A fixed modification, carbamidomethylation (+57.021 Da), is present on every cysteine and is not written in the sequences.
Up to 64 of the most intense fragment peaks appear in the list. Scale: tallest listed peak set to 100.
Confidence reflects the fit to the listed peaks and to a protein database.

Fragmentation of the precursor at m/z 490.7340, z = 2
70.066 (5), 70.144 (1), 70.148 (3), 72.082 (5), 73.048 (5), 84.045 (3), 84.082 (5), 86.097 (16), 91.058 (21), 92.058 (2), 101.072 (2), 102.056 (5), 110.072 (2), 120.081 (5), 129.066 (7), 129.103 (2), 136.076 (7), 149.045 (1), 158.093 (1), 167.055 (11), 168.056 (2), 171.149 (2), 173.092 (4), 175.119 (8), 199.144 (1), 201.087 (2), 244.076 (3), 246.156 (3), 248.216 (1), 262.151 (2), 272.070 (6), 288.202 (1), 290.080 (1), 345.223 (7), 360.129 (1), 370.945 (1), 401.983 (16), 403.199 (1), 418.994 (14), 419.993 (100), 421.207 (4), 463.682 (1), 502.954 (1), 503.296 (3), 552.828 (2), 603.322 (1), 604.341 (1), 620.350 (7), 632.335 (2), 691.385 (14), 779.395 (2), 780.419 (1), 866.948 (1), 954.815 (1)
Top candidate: ECAQFGIR 98%
Chemical formula: C41H65N13O13S
Mass error: -1.1 ppm
Share of listed intensity explained: 24%
Bonds covered: 5 of 7
Neutral mass: 979.453 Da
Order not fixed by the main ion series: E1-C2, Q4-F5
Annotation:
  84.045 immonium E-H2O
  86.097 immonium L/I
  101.072 immonium Q
  102.056 a1+
  120.081 immonium F
  158.093 y1-NH3+
  175.119 y1+
  272.070 b2-H2O+
  288.202 y2+
  290.080 b2+
  345.223 y3+
  603.322 y5-NH3+
  620.350 y5+
  691.385 y6+

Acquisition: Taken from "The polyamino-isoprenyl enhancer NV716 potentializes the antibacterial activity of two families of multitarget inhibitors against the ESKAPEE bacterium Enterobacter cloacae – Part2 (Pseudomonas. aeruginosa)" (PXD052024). The sample comes from Pseudomonas aeruginosa BWHPSA046. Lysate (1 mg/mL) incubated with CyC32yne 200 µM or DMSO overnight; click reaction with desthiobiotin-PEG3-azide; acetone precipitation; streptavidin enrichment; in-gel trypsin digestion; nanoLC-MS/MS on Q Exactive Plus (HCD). Proteins were subjected to digestion with trypsin. The peptides were measured on Q Exactive Plus. Fragment m/z values are singly charged equivalents where a charge could be assigned, and as recorded otherwise.